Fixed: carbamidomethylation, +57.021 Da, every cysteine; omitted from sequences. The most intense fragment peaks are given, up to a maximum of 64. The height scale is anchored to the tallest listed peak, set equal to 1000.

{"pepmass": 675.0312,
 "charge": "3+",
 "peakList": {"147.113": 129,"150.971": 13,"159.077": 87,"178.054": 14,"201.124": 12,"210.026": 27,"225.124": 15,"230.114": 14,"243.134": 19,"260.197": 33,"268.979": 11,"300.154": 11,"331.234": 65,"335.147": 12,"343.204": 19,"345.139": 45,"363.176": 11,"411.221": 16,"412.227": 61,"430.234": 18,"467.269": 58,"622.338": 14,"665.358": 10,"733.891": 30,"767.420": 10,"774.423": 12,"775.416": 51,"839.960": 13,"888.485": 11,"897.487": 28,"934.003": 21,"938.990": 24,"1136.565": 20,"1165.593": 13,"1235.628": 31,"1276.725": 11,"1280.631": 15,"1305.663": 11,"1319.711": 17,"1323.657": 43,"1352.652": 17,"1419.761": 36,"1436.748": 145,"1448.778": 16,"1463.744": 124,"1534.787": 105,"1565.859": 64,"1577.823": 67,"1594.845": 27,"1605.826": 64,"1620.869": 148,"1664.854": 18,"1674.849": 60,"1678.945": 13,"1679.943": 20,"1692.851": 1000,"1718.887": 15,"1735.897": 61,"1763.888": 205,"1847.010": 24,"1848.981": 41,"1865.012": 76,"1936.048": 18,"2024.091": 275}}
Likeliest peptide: no peptide assigned
Neutral mass: 2022.072 Da

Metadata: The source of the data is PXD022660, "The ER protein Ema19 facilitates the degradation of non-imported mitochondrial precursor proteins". The study covers Chlamydomonas reinhardtii and Saccharomyces cerevisiae. The protease here was trypsin. These spectra were measured on Q Exactive HF. The software merged each recognised isotope cluster into one peak at charge 1.